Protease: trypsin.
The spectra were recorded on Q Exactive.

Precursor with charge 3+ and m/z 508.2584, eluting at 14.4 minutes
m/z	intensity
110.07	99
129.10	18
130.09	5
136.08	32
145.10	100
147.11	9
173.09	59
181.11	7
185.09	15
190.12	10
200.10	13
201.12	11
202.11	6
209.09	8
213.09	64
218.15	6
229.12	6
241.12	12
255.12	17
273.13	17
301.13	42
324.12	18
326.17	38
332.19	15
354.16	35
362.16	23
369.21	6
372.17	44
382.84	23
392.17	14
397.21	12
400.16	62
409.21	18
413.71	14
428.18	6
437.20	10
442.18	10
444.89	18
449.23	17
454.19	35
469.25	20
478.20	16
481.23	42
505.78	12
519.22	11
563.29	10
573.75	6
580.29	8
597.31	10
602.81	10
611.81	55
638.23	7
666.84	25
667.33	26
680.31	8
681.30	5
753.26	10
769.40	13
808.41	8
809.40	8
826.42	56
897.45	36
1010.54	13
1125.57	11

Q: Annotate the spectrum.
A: 110.07 H immonium, 129.10 y1-H2O, 130.09 y1-NH3, 145.10 a2, 147.11 y1, 173.09 b2, 185.09 internal PD-CO, 200.10 internal AQ, 201.12 y2-NH3, 213.09 internal PD, 218.15 y2, 229.12 internal DL, 326.17 internal PDL, 332.19 y3, 397.21 internal PDLA, 413.71 y8 2+, 449.23 y9 2+, 469.25 y4, 505.78 y10 2+, 563.29 y11 2+, 580.29 y5-NH3, 597.31 y5, 602.81 y12-H2O 2+, 611.81 y12 2+, 666.84 y13-H2O 2+, 667.33 y13-NH3 2+, 769.40 y7, 808.41 y8-H2O, 809.40 y8-NH3, 826.42 y8, 897.45 y9, 1010.54 y10, 1125.57 y11

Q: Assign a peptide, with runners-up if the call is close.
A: {"TAQPDLAGTAQHNAK": "99%"}